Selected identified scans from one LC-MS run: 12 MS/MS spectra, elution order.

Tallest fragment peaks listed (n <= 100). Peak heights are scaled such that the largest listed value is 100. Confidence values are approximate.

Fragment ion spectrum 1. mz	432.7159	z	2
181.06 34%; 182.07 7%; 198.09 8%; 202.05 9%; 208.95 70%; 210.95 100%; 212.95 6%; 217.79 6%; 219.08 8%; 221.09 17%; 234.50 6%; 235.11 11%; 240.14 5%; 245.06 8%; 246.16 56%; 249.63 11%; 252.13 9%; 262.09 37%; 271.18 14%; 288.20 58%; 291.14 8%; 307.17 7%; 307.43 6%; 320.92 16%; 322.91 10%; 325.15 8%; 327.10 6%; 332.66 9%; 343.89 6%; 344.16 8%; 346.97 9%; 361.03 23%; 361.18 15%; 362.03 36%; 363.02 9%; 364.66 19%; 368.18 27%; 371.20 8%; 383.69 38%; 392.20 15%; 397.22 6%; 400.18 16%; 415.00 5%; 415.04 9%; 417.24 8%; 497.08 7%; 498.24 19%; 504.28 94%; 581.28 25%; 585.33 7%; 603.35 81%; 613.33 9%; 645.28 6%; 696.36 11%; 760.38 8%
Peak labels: 288.20 -> y2, 417.24 -> y3, 504.28 -> y4, 603.35 -> y5, 262.09 -> b2, 271.18 -> y2-NH3, 585.33 -> y5-H2O, 198.09 -> b2-CH4SO, 245.06 -> b2-NH3
Putative peptide: NM(ox)VSEIR
Conf.: very strong, 99%
Intensity explained: 29%
Bonds covered: 4 of 6
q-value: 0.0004
Species: Chlorobaculum tepidum
Residues the ladder does not order: N1-M2, I6-R7

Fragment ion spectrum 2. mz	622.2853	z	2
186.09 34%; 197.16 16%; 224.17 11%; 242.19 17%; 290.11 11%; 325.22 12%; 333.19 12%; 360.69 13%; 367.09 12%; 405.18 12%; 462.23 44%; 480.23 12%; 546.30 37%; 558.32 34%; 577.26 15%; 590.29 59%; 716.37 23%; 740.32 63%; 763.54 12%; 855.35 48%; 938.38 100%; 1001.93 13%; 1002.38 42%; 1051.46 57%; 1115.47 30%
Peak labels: 333.19 -> y3, 462.23 -> y4, 740.32 -> y6, 855.35 -> y7, 1002.38 -> y8, 1115.47 -> y9, 242.19 -> b2, 938.38 -> y8-CH4SO, 1051.46 -> y9-CH4SO, 224.17 -> b2-H2O, 325.22 -> b3-CH4SO, 590.29 -> precursor-CH4SO++
Putative peptide: KLM(ox)DYDEASR
Conf.: very strong, 99%
Intensity explained: 67%
Bonds covered: 6 of 9
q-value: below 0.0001
Species: Chlorobaculum tepidum
Residues the ladder does not order: Y5-D6, A8-R10

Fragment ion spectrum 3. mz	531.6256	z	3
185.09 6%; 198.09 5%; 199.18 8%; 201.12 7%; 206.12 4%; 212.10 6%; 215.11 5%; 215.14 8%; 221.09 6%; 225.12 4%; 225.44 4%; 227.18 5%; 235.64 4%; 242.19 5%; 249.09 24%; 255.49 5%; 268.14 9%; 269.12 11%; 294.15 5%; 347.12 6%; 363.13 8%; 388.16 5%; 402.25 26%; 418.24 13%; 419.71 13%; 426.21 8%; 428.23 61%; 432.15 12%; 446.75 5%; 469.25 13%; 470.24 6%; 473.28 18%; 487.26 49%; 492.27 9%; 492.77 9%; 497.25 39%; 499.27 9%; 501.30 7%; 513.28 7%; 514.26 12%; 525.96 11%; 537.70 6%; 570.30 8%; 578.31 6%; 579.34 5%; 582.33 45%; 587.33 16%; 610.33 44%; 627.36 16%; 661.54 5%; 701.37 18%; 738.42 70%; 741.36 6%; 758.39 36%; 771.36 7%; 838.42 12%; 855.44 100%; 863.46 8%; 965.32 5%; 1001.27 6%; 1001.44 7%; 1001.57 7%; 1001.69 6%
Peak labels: 402.25 -> y4, 473.28 -> y5, 587.33 -> y6, 701.37 -> y7, 758.39 -> y8, 855.44 -> y9, 428.23 -> y9++, 492.27 -> y10++, 268.14 -> b2, 426.21 -> b4, 497.25 -> b5, 610.33 -> b6, 738.42 -> b7, 418.24 -> b8++, 446.75 -> b9++, 215.11 -> y2-NH3, 570.30 -> y6-NH3, 741.36 -> y8-NH3, 838.42 -> y9-NH3, 419.71 -> y9-NH3++, 469.25 -> a5, 582.33 -> a6, 242.19 -> internal IK, 269.12 -> internal PGN, 492.77 -> y10++ 13C
Putative peptide: (pyro)-QRGTAIKPGNNAGLGR
Conf.: very strong, 99%
Intensity explained: 65%
Bonds covered: 10 of 15
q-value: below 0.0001
Species: Chlorobaculum tepidum
Residues the ladder does not order: Q1-R2, G3-T4, G13-R16

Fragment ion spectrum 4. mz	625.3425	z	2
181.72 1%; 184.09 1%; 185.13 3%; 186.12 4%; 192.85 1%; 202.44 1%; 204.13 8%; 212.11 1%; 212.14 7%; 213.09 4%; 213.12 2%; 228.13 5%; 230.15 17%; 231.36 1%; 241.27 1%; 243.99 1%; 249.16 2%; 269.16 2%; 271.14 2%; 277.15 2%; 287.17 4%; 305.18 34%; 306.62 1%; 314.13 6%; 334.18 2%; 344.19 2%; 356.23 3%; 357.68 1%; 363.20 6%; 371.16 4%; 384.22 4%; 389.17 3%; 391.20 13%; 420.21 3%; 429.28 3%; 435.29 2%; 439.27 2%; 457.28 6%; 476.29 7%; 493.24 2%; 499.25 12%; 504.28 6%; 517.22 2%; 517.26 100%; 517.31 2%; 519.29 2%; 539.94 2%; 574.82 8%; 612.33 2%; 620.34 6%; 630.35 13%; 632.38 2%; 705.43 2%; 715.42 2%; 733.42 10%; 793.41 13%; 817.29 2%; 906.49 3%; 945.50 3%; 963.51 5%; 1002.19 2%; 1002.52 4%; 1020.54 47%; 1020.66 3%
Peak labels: 204.13 -> y2, 305.18 -> y3, 420.21 -> y4, 517.26 -> y5, 630.35 -> y6, 793.41 -> y7, 906.49 -> y8, 963.51 -> y9, 1020.54 -> y10, 574.82 -> y11++, 230.15 -> b2, 287.17 -> b3, 344.19 -> b4, 457.28 -> b5, 620.34 -> b6, 733.42 -> b7, 945.50 -> b9, 186.12 -> y2-H2O, 499.25 -> y5-H2O, 612.33 -> y6-H2O, 1002.52 -> y10-H2O, 212.14 -> b2-H2O, 213.12 -> b2-NH3, 269.16 -> b3-H2O, 439.27 -> b5-H2O, 715.42 -> b7-H2O, 429.28 -> a5, 705.43 -> a7, 213.09 -> internal PD, 228.13 -> internal GGL, 249.16 -> internal LY-CO, 277.15 -> internal LY, 314.13 -> internal PDT, 334.18 -> internal GLY, 356.23 -> internal KGGL, 371.16 -> internal PDTG, 391.20 -> internal GGLY
Putative peptide: TKGGLYIPDTGK
Conf.: very strong, 99%
Intensity explained: 85%
Bonds covered: 10 of 11
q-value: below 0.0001
Species: Chlorobaculum tepidum
Residues the ladder does not order: G11-K12

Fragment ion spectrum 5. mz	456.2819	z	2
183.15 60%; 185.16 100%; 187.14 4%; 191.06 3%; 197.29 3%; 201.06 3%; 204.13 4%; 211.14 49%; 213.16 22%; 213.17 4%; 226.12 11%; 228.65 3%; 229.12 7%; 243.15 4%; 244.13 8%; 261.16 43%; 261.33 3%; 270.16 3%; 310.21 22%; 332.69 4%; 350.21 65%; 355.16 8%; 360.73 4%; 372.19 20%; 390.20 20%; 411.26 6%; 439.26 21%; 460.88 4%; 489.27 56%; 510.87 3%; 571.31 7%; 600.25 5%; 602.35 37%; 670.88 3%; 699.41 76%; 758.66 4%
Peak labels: 261.16 -> y2, 390.20 -> y3, 489.27 -> y4, 602.35 -> y5, 699.41 -> y6, 350.21 -> y6++, 213.16 -> b2, 310.21 -> b3, 243.15 -> y2-H2O, 244.13 -> y2-NH3, 372.19 -> y3-H2O, 185.16 -> a2, 183.15 -> internal PL-CO, 211.14 -> internal PL, 229.12 -> internal VE, 439.26 -> internal PLVE
Putative peptide: LVPLVENK
Conf.: very strong, 99%
Intensity explained: 87%
Bonds covered: 5 of 7
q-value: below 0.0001
Species: Chlorobaculum tepidum
Residues the ladder does not order: L1-V2, N7-K8

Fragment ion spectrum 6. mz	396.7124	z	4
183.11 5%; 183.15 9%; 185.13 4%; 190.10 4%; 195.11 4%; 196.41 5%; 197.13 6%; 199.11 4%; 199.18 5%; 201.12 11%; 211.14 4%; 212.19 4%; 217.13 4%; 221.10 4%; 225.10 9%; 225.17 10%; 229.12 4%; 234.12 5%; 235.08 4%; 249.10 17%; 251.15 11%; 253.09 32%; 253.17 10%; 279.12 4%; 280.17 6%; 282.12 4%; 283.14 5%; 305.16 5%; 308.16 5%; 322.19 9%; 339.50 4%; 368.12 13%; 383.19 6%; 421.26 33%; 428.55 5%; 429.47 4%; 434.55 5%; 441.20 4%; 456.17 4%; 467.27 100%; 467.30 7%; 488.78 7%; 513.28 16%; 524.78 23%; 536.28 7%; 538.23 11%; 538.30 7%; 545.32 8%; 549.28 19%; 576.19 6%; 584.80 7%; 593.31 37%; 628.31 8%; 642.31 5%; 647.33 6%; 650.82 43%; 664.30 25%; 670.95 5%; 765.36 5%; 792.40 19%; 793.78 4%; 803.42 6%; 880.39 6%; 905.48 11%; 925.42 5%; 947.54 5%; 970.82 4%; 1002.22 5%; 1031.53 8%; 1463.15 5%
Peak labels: 322.19 -> y2, 421.26 -> y3, 467.27 -> y7++, 593.31 -> y9++, 650.82 -> y10++, 536.28 -> b5, 524.78 -> b9++, 305.16 -> y2-NH3, 803.42 -> y6-NH3, 584.80 -> y9-NH3++, 642.31 -> y10-NH3++, 1031.53 -> b9-NH3, 368.12 -> internal DHD, 513.28 -> internal DIRQ
Putative peptide: LGLDHDIRQDVFR
Conf.: very strong, 99%
Intensity explained: 43%
Bonds covered: 7 of 12
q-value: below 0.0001
Species: Chlorobaculum tepidum
Residues the ladder does not order: L1-L3, I7-Q9, F12-R13

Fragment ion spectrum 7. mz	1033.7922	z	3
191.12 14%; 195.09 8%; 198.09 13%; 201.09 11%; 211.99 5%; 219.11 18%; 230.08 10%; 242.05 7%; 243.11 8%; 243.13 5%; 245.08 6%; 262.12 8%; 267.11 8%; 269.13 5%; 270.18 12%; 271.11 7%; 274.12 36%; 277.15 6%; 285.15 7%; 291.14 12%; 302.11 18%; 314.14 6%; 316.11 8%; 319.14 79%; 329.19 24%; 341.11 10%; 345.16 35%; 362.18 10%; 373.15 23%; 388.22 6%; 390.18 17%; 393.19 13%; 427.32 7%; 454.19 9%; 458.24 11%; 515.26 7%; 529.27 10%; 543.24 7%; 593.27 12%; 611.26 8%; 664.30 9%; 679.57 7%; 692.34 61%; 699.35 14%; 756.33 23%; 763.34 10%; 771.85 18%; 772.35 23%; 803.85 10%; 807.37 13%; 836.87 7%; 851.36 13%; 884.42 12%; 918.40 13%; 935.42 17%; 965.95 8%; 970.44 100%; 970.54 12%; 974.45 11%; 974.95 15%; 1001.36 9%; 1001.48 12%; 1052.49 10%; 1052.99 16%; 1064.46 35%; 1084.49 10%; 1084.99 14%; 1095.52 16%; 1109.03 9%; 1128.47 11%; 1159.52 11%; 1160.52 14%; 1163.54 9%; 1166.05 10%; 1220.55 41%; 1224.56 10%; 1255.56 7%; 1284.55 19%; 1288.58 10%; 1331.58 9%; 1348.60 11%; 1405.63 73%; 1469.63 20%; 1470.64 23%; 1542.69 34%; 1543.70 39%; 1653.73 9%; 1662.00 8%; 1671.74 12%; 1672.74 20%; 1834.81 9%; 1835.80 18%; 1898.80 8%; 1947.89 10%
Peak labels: 393.19 -> y3, 593.27 -> y5, 756.33 -> y6, 1128.47 -> y9, 1284.55 -> y11, 1469.63 -> y13, 803.85 -> y14++, 1898.80 -> y16, 1084.49 -> y19++, 1255.56 -> y22++, 319.14 -> b3, 390.18 -> b4, 329.19 -> y3-CH4SO, 458.24 -> y4-CH4SO, 529.27 -> y5-CH4SO, 692.34 -> y6-CH4SO, 935.42 -> y8-CH4SO, 1064.46 -> y9-CH4SO, 1163.54 -> y10-CH4SO, 1220.55 -> y11-CH4SO, 1405.63 -> y13-CH4SO, 1542.69 -> y14-CH4SO, 771.85 -> y14-CH4SO++, 1671.74 -> y15-CH4SO, 1834.81 -> y16-CH4SO, 1947.89 -> y17-CH4SO, 1052.49 -> y19-CH4SO++, 302.11 -> b3-NH3, 373.15 -> b4-NH3, 807.37 -> b15-NH3++, 291.14 -> a3, 362.18 -> a4, 243.11 -> internal GQG, 270.18 -> internal IGV, 285.15 -> internal NIG, 316.11 -> internal AED, 772.35 -> y14-CH4SO++ 13C, 1052.99 -> y19-CH4SO++ 13C, 1084.99 -> y19++ 13C, 1470.64 -> y13 13C, 1543.70 -> y14-CH4SO 13C, 1672.74 -> y15-CH4SO 13C, 1835.80 -> y16-CH4SO 13C
Putative peptide: GNFAAEDNIGVLYEHGQGVEQDYAEAM(ox)R
Conf.: strong, 90%
Intensity explained: 58%
Bonds covered: 12 of 27
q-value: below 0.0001
Species: Chlorobaculum tepidum
Residues the ladder does not order: G1-F3, A5-E6, D7-I9, G10-L12, Y13-E14, G16-Q17, G18-V19, E20-D22, A24-E25, A26-R28

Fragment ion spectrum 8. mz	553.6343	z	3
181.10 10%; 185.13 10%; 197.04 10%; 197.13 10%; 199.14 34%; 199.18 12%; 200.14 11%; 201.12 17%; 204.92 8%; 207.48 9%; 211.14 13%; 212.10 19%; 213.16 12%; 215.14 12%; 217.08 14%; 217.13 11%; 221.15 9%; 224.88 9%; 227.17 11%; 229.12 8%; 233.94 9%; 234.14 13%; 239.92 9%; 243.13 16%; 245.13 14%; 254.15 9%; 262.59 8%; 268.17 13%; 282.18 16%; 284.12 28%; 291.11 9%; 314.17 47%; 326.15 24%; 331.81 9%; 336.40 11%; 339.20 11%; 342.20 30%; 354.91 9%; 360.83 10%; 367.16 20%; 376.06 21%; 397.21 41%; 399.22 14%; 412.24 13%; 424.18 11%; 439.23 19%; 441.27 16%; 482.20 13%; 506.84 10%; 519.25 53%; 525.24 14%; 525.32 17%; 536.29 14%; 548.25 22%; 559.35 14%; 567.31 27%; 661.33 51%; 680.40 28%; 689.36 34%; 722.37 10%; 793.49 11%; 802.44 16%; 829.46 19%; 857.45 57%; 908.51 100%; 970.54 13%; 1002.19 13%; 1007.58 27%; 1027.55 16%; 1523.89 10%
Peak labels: 519.25 -> y6, 689.36 -> y8, 802.44 -> y9, 548.25 -> b4, 661.33 -> b5, 857.45 -> b7, 970.54 -> b8, 1027.55 -> b9, 829.46 -> a7
Putative peptide: ERFDIPVIGIGGSNGK
Conf.: strong, 90%
Intensity explained: 22%
Bonds covered: 6 of 15
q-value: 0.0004
Species: Chlorobaculum tepidum
Residues the ladder does not order: E1-D4, P6-V7, G11-K16
Further peaks fit a co-eluting peptide: VVDLLGIYSK/2 at m/z 553.82, with 199.14 -> b2, 234.14 -> y2, 314.17 -> b3, 397.21 -> y3, 567.31 -> y5, 680.40 -> y6, 793.49 -> y7, 908.51 -> y8, 1007.58 -> y9

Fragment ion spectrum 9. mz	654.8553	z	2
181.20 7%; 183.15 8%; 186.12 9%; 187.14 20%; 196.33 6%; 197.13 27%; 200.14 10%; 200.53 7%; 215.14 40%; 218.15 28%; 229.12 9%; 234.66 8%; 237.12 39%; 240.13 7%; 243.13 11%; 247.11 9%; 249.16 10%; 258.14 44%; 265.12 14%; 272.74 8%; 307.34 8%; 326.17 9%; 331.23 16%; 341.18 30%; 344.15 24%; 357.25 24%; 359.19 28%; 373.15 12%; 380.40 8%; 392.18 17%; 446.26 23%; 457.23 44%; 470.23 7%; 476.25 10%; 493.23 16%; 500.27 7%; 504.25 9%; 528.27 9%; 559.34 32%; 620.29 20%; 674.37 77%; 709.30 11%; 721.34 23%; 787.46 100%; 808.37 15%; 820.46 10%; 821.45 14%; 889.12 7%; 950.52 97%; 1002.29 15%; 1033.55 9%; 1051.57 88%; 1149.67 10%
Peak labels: 218.15 -> y2, 331.23 -> y3, 446.26 -> y4, 559.34 -> y5, 674.37 -> y6, 787.46 -> y7, 950.52 -> y8, 1051.57 -> y9, 258.14 -> b3, 359.19 -> b4, 200.14 -> y2-H2O, 1033.55 -> y9-H2O, 240.13 -> b3-H2O, 341.18 -> b4-H2O, 504.25 -> b5-H2O, 187.14 -> internal LT-CO, 197.13 -> internal LT-H2O, 215.14 -> internal LT, 229.12 -> internal LD, 237.12 -> internal TY-CO, 247.11 -> internal TY-H2O, 265.12 -> internal TY, 344.15 -> internal DLD, 392.18 -> internal YLD, 457.23 -> internal LDLD, 493.23 -> internal TYLD
Putative peptide: SGLTYLDLDIAK
Conf.: very strong, 99%
Intensity explained: 75%
Bonds covered: 8 of 11
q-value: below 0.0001
Species: Chlorobaculum tepidum
Residues the ladder does not order: S1-L3, A11-K12

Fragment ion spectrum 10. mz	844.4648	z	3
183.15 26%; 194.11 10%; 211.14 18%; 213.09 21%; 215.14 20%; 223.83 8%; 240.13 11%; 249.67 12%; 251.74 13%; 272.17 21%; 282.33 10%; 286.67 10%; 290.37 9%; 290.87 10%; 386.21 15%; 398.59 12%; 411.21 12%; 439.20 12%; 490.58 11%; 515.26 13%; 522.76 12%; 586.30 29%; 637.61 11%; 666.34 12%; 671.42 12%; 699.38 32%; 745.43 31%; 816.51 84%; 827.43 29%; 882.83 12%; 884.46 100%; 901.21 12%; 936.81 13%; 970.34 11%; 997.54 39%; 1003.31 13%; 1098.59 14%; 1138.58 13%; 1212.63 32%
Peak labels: 272.17 -> y2, 386.21 -> y3, 515.26 -> y4, 586.30 -> y5, 699.38 -> y6, 827.43 -> y7, 884.46 -> y8, 997.54 -> y9, 1098.59 -> y10, 1212.63 -> y11, 215.14 -> a2, 183.15 -> internal PL-CO, 211.14 -> internal PL, 213.09 -> internal PD
Putative peptide: IEKPLSGPDVLAVNTLGQLAENPR
Conf.: strong, 90%
Intensity explained: 52%
Bonds covered: 10 of 23
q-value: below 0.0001
Species: Chlorobaculum tepidum
Residues the ladder does not order: I1-V13, P23-R24

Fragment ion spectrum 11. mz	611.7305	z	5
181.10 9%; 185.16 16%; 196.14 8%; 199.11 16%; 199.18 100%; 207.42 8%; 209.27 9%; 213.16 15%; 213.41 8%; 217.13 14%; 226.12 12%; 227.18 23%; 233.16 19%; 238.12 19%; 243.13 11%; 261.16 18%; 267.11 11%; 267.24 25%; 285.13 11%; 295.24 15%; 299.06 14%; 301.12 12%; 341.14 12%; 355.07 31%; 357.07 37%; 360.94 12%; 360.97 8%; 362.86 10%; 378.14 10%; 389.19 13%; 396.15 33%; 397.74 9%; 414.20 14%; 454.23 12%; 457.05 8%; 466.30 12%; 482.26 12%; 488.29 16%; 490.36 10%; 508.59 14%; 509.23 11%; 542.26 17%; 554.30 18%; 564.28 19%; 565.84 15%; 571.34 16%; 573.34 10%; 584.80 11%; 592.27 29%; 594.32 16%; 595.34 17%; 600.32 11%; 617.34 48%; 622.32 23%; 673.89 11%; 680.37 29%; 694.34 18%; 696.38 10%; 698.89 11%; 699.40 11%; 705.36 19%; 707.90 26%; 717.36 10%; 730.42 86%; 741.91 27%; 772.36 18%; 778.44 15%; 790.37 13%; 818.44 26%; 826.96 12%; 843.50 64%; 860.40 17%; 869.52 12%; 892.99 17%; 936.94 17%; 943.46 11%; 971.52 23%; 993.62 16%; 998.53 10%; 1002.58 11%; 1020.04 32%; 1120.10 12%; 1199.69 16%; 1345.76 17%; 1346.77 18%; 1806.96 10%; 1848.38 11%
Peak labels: 488.29 -> y4, 617.34 -> y5, 730.42 -> y6, 843.50 -> y7, 1345.76 -> y11, 741.91 -> y12++, 826.96 -> y14++, 971.52 -> y17++, 1020.04 -> y18++, 680.37 -> y18+++, 227.18 -> b2, 622.32 -> b5, 818.44 -> b7, 998.53 -> b9-H2O, 199.18 -> a2, 594.32 -> a5, 378.14 -> internal EEH-H2O, 389.19 -> internal SAMV, 396.15 -> internal EEH, 454.23 -> internal PTPSA, 509.23 -> internal IEEH, 1346.77 -> y11 13C
Putative peptide: LIEEHPVPTPSAMVAHFQNILLENAKR
Conf.: strong, 90%
Intensity explained: 41%
Bonds covered: 12 of 26
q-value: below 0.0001
Species: Chlorobaculum tepidum
Residues the ladder does not order: E3-H5, P6-V7, P8-T9, S11-M13, V14-A15, F17-I20, N24-R27

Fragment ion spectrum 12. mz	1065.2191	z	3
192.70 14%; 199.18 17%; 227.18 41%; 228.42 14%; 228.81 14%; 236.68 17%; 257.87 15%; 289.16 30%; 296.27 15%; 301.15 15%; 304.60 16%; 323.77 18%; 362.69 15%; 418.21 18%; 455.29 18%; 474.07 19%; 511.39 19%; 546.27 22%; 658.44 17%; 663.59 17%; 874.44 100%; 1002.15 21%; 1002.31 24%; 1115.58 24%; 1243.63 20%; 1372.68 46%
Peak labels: 289.16 -> y2, 418.21 -> y3, 546.27 -> y4, 874.44 -> y7, 1115.58 -> y9, 1243.63 -> y10, 1372.68 -> y11, 227.18 -> b2, 455.29 -> b4, 199.18 -> a2
Putative peptide: LIVENQSLLNNLDNQIEQLQSQLQENR
Conf.: strong, 90%
Intensity explained: 55%
Bonds covered: 9 of 26
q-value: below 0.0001
Species: Chlorobaculum tepidum
Residues the ladder does not order: V3-E4, N5-I16, L19-Q20, S21-L23, N26-R27

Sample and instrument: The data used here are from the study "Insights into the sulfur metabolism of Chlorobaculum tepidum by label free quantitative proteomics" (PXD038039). In terms of species, the sample is from Chlorobaculum tepidum TLS. Sample details: material: whole cell lysate; time: 40 hours post incubation. The protease used was trypsin. Dissociation method: HCD.